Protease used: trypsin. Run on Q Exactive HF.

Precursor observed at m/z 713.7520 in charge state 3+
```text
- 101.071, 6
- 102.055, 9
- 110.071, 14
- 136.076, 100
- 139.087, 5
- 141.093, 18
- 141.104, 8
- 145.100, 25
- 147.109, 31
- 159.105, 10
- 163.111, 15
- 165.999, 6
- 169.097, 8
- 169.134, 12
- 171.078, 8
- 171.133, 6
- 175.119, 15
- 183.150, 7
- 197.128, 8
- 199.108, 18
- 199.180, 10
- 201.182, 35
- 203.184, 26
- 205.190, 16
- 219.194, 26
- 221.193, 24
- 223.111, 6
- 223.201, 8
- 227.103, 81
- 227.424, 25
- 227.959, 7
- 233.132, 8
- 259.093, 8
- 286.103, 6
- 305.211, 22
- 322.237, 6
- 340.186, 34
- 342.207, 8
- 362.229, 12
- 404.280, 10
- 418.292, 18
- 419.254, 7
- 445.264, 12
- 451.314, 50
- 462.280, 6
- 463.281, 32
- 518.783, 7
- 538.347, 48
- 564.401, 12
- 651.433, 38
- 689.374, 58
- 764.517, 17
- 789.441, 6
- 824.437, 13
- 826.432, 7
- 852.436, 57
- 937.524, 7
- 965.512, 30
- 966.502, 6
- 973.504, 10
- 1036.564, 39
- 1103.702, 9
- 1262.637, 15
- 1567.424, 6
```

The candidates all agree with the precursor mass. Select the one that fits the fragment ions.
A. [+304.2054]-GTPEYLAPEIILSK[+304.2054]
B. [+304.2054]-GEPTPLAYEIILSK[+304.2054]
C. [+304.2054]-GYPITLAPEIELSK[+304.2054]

Which one? A, [+304.2054]-GTPEYLAPEIILSK[+304.2054].

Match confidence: firm
Fragment annotation: 136.08 -> Imm-Y, 227.10 -> int. PE, 689.37 -> b4, 852.44 -> b5, 451.31 -> y1, 538.35 -> y2, 1036.56 -> b7, 651.43 -> y3, 340.19 -> int. PEI, 463.28 -> b2, 965.51 -> b6, 305.21 -> intact tag, 199.11 -> int. TP, 764.52 -> y4, 1262.64 -> b9, 824.44 -> a5, 445.26 -> b2-H2O, 362.23 -> b1, 1103.70 -> y7, 102.06 -> Imm-E, 169.10 -> int. AP, 937.52 -> a6